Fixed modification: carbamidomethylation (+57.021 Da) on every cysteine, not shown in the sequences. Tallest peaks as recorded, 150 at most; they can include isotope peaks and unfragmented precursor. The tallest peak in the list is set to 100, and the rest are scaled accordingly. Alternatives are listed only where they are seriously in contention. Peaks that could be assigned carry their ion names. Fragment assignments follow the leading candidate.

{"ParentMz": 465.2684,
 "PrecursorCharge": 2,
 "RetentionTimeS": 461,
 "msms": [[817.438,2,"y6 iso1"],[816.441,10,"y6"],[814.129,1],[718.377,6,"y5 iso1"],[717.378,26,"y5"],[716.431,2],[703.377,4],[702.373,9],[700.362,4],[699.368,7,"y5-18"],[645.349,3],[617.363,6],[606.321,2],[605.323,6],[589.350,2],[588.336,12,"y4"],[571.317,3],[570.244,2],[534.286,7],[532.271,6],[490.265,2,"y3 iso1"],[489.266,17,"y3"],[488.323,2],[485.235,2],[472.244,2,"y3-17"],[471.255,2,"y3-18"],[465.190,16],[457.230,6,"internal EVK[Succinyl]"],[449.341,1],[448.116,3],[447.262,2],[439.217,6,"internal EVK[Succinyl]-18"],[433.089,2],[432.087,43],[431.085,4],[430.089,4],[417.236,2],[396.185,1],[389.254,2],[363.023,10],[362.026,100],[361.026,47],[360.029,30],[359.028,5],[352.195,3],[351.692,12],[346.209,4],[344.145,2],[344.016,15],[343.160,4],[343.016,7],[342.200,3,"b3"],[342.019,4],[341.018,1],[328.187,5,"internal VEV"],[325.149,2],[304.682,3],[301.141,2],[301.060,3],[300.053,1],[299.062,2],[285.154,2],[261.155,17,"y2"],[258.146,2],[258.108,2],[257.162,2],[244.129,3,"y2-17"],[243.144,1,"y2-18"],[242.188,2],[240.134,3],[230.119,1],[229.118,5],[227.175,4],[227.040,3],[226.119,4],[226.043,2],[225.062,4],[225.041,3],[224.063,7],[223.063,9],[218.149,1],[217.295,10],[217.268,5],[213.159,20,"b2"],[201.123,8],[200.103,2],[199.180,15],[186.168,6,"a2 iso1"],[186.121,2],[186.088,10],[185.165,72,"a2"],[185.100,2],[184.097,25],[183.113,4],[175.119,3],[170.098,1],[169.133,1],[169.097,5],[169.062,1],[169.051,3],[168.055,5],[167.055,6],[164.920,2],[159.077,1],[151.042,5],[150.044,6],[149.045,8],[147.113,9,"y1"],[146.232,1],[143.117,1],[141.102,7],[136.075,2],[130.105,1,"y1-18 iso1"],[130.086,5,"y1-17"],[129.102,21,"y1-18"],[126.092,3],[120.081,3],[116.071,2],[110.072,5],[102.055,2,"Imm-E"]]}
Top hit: IVEVK[Succinyl]NK, 99%
Elemental formula: C41H72N10O14
Calculated monoisotopic mass: 928.5229 Da
Error: -0.8 ppm
Backbone bonds with an ion: 6 of 6
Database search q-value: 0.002
Measured neutral mass: 928.522 Da

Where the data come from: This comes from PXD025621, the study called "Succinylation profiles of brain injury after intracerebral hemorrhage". The sample derives from Mus musculus. Sample details: strain: C57BL/6; material: brain tissue; treatment: sham (saline injection); time: 3 days after surgery; extract: succinyllysine-enriched peptides. Enzyme used for proteolysis: trypsin. Recorded with HCD fragmentation (instrument: Q Exactive HF).